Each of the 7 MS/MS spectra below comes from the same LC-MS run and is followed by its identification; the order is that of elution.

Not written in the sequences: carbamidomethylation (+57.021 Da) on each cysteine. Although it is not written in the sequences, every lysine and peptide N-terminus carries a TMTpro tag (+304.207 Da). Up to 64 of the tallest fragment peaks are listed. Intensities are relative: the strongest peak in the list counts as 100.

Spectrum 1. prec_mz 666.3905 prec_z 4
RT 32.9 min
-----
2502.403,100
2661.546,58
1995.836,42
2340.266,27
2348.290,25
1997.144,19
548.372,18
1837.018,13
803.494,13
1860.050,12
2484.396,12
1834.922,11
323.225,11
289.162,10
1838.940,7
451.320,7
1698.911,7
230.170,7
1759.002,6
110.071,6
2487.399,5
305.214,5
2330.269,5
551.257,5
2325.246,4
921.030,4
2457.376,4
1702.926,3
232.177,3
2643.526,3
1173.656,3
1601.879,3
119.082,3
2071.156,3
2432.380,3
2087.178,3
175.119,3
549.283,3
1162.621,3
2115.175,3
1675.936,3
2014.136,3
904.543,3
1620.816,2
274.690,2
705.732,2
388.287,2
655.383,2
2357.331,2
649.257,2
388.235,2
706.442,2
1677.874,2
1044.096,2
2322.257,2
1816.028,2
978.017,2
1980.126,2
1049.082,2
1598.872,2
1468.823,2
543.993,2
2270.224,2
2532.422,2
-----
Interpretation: EDSKKEETPGTPK [0.99]
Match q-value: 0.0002
Source protein: Translocation protein SEC62 (Sec62, Q7TP42)
Position in protein: 355-367
Organism: Rattus norvegicus
Stretches of unproven order: E1-D2, S3-K5
Peaks accounted for: y2 = 548.372; y5 = 803.494; b8 = 1860.050; y1 = 451.320; b7 = 1759.002; intact tag = 305.214; a11 = 2087.178; b2 = 549.283; y8 = 1162.621; b11 = 2115.175; b10 = 2014.136; y6 = 904.543; y2++ = 274.690; b11+++ = 705.732; y4 = 706.442; b11-H2O++ = 1049.082; b6+++ = 543.993

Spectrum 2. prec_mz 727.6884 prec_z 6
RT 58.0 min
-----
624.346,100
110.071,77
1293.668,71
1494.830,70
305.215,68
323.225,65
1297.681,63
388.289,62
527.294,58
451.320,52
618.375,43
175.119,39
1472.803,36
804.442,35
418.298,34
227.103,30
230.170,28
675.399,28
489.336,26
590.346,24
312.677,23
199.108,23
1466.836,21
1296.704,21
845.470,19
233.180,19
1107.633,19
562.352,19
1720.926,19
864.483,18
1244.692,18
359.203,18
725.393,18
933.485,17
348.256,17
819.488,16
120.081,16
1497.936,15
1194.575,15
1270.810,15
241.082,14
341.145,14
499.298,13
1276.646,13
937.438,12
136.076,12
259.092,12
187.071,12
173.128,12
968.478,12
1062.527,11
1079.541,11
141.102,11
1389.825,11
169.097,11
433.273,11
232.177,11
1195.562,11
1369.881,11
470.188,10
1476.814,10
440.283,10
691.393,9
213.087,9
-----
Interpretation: LAEGEEEKPEPDGSSEESISTVEEPENETPPAPSR [0.90]
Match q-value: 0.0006
Source protein: Heterochromatin protein 1-binding protein 3 (Hp1bp3, Q6P747)
Position in protein: 57-91
Organism: Rattus norvegicus
Stretches of unproven order: P9-E10, P11-E24, P25-E26, N27-E28, P31-A32, P33-S34
Peaks accounted for: y6 = 624.346; b8 = 1494.830; intact tag = 305.215; y5 = 527.294; b3 = 618.375; y1 = 175.119; b5 = 804.442; b1 = 418.298; b4 = 675.399; b2 = 489.336; y6++ = 312.677; a8 = 1466.836; b10 = 1720.926; y3 = 359.203; y7 = 725.393; b6 = 933.485; y11 = 1194.575; int. PEN = 341.145; y9 = 968.478; b7 = 1062.527; int. EPEN = 470.188; b8-H2O = 1476.814; int. EEK = 691.393

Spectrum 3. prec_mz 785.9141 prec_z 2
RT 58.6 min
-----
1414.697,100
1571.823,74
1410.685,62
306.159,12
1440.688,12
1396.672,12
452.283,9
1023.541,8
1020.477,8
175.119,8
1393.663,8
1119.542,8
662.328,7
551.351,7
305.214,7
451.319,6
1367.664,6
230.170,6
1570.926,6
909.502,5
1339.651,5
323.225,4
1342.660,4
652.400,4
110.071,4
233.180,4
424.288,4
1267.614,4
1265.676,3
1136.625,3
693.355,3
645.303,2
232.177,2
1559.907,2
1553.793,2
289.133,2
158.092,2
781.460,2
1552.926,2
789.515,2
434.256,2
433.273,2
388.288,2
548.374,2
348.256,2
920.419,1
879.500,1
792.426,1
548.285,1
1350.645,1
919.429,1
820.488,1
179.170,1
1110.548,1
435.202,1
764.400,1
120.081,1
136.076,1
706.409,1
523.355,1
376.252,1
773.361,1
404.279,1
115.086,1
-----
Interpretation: FVTQENIEMR [0.99]
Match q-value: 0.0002
Stretches of unproven order: Q4-E5
Peaks accounted for: y2 = 306.159; b1 = 452.283; b6 = 1023.541; y8 = 1020.477; y1 = 175.119; y9 = 1119.542; y5 = 662.328; b2 = 551.351; intact tag = 305.214; b5 = 909.502; b3 = 652.400; a1 = 424.288; b8 = 1265.676; b7 = 1136.625; y5-NH3 = 645.303; y2-NH3 = 289.133; y1-NH3 = 158.092; y4 = 548.285; y7 = 919.429; y3 = 435.202; Imm-F = 120.081; a2 = 523.355; y6-H2O = 773.361

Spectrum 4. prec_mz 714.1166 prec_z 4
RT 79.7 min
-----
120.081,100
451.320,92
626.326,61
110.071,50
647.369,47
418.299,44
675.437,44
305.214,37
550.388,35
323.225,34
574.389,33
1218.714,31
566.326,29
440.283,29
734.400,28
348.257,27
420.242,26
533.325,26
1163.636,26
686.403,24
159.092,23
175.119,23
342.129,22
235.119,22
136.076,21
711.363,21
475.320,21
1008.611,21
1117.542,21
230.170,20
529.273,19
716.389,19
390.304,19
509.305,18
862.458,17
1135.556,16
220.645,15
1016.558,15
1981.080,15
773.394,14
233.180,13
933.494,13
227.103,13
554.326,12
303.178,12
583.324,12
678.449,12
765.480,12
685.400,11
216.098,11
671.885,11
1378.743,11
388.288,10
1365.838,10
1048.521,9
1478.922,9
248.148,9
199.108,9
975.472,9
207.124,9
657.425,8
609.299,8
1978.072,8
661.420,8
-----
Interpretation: DLNSQADSLMTSSAFDTSQVK [0.99]
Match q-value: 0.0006
Stretches of unproven order: L9-T17
Peaks accounted for: Imm-F = 120.081; y1 = 451.320; b3 = 647.369; intact tag = 305.214; y2 = 550.388; b4 = 734.400; b1 = 420.242; b2 = 533.325; b8-H2O = 1117.542; b4-H2O = 716.389; b5 = 862.458; b8 = 1135.556; b6 = 933.494; y3 = 678.449; y4 = 765.480; b7 = 1048.521; y3-NH3 = 661.420
Probably mixed in: LGVTPEDFSNFPPEQR/3 at m/z 713.04, with y1 = 175.119; y2 = 303.178; b2 = 475.320; y4 = 529.273; b3 = 574.389; y5 = 626.326; b4 = 675.437; y6 = 773.394; b7 = 1016.558

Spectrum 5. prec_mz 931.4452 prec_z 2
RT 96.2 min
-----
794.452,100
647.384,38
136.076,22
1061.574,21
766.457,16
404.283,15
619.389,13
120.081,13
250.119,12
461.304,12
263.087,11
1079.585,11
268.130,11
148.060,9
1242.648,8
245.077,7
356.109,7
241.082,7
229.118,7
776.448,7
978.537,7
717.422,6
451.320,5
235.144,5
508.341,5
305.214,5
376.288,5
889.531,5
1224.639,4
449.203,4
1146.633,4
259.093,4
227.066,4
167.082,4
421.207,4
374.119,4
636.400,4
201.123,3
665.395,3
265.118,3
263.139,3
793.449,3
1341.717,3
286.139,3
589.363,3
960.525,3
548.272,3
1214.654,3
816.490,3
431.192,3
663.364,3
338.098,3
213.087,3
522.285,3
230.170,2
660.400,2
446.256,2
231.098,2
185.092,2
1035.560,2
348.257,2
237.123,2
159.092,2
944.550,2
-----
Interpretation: VGWFPSTYVEEDE [0.99]
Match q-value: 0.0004
Stretches of unproven order: P5-S6
Peaks accounted for: b4 = 794.452; b3 = 647.384; Imm-Y = 136.076; b7-H2O = 1061.574; a4 = 766.457; b1 = 404.283; a3 = 619.389; Imm-F = 120.081; b2 = 461.304; y2 = 263.087; b7 = 1079.585; int. PST-H2O = 268.130; y1 = 148.060; b8 = 1242.648; y2-H2O = 245.077; int. EE-H2O = 241.082; int. VE = 229.118; b4-H2O = 776.448; b6 = 978.537; int. YV-CO = 235.144; intact tag = 305.214; a1 = 376.288; b8-H2O = 1224.639; int. PSTY = 449.203; int. EE = 259.093; int. PS-H2O = 167.082; y3-H2O = 374.119; int. VE-CO = 201.123; int. TY = 265.118; int. YV = 263.139; b9 = 1341.717; int. PST = 286.139; b6-H2O = 960.525; int. PSTYV = 548.272; a8 = 1214.654; int. EE-CO = 231.098; int. PS = 185.092; int. TY-CO = 237.123; Imm-W = 159.092

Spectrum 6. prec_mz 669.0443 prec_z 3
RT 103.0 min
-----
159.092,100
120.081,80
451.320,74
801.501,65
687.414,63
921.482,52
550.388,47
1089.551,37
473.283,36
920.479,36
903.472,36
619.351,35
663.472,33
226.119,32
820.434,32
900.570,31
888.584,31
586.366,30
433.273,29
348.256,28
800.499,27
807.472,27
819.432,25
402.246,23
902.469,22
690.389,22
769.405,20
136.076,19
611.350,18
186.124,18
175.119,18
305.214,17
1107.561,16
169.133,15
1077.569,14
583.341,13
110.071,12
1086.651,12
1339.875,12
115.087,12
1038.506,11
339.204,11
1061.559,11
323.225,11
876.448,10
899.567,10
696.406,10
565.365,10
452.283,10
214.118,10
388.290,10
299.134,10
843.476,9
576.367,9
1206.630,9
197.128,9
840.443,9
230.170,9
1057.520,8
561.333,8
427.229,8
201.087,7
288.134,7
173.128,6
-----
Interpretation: QWAETWVLTLAGVAR [0.99]
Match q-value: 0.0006
Stretches of unproven order: G12-A14
Peaks accounted for: Imm-W = 159.092; y7 = 687.414; y5 = 473.283; b5 = 920.479; b2 = 619.351; y6 = 586.366; b1 = 433.273; y8 = 800.499; b4 = 819.432; y4 = 402.246; b5-H2O = 902.469; b3 = 690.389; y1 = 175.119; intact tag = 305.214; y9 = 899.567

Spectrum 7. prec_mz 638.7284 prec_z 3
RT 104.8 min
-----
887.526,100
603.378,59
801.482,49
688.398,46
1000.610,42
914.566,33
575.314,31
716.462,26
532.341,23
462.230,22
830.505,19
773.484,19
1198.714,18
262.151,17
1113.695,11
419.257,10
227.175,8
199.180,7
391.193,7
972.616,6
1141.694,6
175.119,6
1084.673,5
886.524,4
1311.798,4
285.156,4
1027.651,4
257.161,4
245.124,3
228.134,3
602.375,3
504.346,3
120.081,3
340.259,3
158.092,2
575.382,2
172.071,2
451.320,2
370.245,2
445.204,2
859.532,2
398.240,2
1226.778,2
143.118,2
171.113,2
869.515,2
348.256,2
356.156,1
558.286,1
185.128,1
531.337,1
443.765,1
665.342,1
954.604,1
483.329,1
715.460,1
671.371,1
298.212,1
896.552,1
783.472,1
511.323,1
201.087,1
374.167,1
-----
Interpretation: NLALGGGLLLLLAESR [0.99]
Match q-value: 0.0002
Source protein: Surfeit locus protein 1 (Surf4, A0A8L2UMZ7)
Position in protein: 123-138
Organism: Rattus norvegicus
Stretches of unproven order: none
Peaks accounted for: b7 = 887.526; b3 = 603.378; y7 = 801.482; y6 = 688.398; b8 = 1000.610; y8 = 914.566; y5 = 575.314; b4 = 716.462; b2 = 532.341; y4 = 462.230; b6 = 830.505; b5 = 773.484; y12 = 1198.714; y2 = 262.151; b9 = 1113.695; b1 = 419.257; int. LL = 227.175; int. LL-CO = 199.180; y3 = 391.193; a8 = 972.616; y11 = 1141.694; y1 = 175.119; y10 = 1084.673; y13 = 1311.798; int. LGGG = 285.156; y9 = 1027.651; y2-NH3 = 245.124; int. LGG = 228.134; a2 = 504.346; int. LLL = 340.259; y1-NH3 = 158.092; a3 = 575.382; int. GGG = 172.071; y4-NH3 = 445.204; a7 = 859.532; b10 = 1226.778; int. LG-CO = 143.118; int. LG = 171.113; b7-H2O = 869.515; y5-NH3 = 558.286; int. LA = 185.128; y6-NH3 = 671.371; int. LAL = 298.212; y8-H2O = 896.552; y7-H2O = 783.472; int. AE = 201.087; y3-NH3 = 374.167

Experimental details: The biological source of the sample is Rattus norvegicus. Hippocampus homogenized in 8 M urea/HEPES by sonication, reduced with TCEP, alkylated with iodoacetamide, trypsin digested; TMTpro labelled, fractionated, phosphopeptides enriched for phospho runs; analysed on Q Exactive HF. For digestion, trypsin was used. The spectra were recorded on Q Exactive HF.